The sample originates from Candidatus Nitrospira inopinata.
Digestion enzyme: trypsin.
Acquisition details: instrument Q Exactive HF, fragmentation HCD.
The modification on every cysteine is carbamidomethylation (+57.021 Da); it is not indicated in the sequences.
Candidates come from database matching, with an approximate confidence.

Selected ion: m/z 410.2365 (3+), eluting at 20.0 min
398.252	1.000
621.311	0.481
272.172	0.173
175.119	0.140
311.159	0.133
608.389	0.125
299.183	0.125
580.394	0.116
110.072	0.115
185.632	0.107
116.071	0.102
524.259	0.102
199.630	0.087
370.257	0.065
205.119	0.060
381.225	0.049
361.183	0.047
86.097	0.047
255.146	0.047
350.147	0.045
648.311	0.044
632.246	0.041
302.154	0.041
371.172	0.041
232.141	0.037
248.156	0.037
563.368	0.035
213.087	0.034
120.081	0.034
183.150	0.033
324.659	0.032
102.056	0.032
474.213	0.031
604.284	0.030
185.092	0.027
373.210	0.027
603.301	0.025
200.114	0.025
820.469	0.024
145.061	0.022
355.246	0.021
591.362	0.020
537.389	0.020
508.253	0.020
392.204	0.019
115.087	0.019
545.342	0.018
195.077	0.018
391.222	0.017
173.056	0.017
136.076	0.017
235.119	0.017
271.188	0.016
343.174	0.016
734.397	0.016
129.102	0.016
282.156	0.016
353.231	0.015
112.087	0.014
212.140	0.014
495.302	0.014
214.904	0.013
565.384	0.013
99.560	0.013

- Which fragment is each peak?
  175.119 y1 +R | 272.172 y2 +P | 205.119 y3²⁺ +H | 524.259 y4 +D | 621.311 y5 +P | 311.159 y5²⁺ | 734.397 y6 +L | 200.114 b1 +[Carbamyl]-R | 299.183 b2 +V | 398.252 b3 +V | 199.630 b3²⁺ | 495.302 b4 +P | 248.156 b4²⁺ | 608.389 b5 +L | 820.469 b7 +PD | 255.146 y2-NH3 | 391.222 y3-H2O | 392.204 y3-NH3 | 603.301 y5-H2O | 604.284 y5-NH3 | 302.154 y5-H2O²⁺ | 282.156 b2-NH3 | 381.225 b3-NH3 | 591.362 b5-NH3 | 271.188 a2 | 370.257 a3 | 580.394 a5 | 185.092 internal PD-CO | 213.087 internal PD | 235.119 internal HP | 350.147 internal PDH | 86.097 imm(L/I) | 110.072 imm(H) | 112.087 imm(R-NH3)

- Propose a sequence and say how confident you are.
  [Carbamyl]-RVVPLPDHPR
Est. probability: 0.85